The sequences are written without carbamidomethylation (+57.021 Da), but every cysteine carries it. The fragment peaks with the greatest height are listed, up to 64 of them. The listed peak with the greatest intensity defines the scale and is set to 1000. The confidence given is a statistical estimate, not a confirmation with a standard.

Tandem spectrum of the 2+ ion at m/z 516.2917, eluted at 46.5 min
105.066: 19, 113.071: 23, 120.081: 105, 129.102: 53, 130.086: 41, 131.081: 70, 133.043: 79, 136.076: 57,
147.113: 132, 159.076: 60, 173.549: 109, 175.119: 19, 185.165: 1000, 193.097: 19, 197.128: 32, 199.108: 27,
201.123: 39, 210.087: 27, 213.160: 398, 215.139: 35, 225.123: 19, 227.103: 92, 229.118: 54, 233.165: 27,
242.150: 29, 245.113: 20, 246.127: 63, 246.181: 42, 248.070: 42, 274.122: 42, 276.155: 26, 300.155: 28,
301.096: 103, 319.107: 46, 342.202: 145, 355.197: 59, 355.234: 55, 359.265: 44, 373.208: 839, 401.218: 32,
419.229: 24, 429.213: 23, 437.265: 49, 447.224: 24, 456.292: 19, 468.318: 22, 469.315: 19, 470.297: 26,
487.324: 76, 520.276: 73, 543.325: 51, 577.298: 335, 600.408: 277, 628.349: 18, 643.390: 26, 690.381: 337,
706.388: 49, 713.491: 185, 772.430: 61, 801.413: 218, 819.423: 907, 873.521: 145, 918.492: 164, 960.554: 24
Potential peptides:
1. LVEIGFPEK - 99%
Calculated mass: 1030.5699 Da
Explained intensity: 70%
Source protein: E3 ubiquitin-protein ligase RNF213 (Rnf213, E9Q555)
Location: 915-923
Taxon: Mus musculus
Order not shown by the fragments: none
Fragment ions:
105.066: 19 [n/a], 113.071: 23 [n/a], 120.081: 105 [imm. F], 129.102: 53 [y1-H2O], 130.086: 41 [y1-NH3], 131.081: 70 [n/a], 133.043: 79 [n/a], 136.076: 57 [n/a],
147.113: 132 [y1], 159.076: 60 [n/a], 173.549: 109 [n/a], 175.119: 19 [n/a], 185.165: 1000 [a2], 193.097: 19 [n/a], 197.128: 32 [n/a], 199.108: 27 [int. PE-CO],
201.123: 39 [int. VE-CO], 210.087: 27 [n/a], 213.160: 398 [b2], 215.139: 35 [n/a], 225.123: 19 [n/a], 227.103: 92 [int. PE], 229.118: 54 [int. VE], 233.165: 27 [n/a],
242.150: 29 [n/a], 245.113: 20 [n/a], 246.127: 63 [n/a], 246.181: 42 [n/a], 248.070: 42 [n/a], 274.122: 42 [n/a], 276.155: 26 [y2], 300.155: 28 [int. EIG],
301.096: 103 [n/a], 319.107: 46 [n/a], 342.202: 145 [b3], 355.197: 59 [y3-H2O], 355.234: 55 [n/a], 359.265: 44 [n/a], 373.208: 839 [y3], 401.218: 32 [n/a],
419.229: 24 [n/a], 429.213: 23 [n/a], 437.265: 49 [n/a], 447.224: 24 [int. EIGF], 456.292: 19 [n/a], 468.318: 22 [n/a], 469.315: 19 [n/a], 470.297: 26 [n/a],
487.324: 76 [n/a], 520.276: 73 [y4], 543.325: 51 [n/a], 577.298: 335 [y5], 600.408: 277 [n/a], 628.349: 18 [n/a], 643.390: 26 [n/a], 690.381: 337 [y6],
706.388: 49 [n/a], 713.491: 185 [n/a], 772.430: 61 [n/a], 801.413: 218 [y7-H2O], 819.423: 907 [y7], 873.521: 145 [n/a], 918.492: 164 [y8], 960.554: 24 [n/a]

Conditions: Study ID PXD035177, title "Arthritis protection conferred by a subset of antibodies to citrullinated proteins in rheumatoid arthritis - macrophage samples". Species sampled: Mus musculus. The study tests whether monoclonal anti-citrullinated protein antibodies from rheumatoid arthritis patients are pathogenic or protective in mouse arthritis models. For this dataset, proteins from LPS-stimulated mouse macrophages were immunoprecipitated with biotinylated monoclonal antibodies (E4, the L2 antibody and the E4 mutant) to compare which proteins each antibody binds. The sample: material: macrophage protein extract; treatment: LPS stimulation overnight; dose: 500 ng/ml LPS; extract: immunoprecipitation with biotinylated monoclonal antibody. Cleaved with trypsin. Fragmentation: HCD; instrument: Orbitrap Fusion Lumos.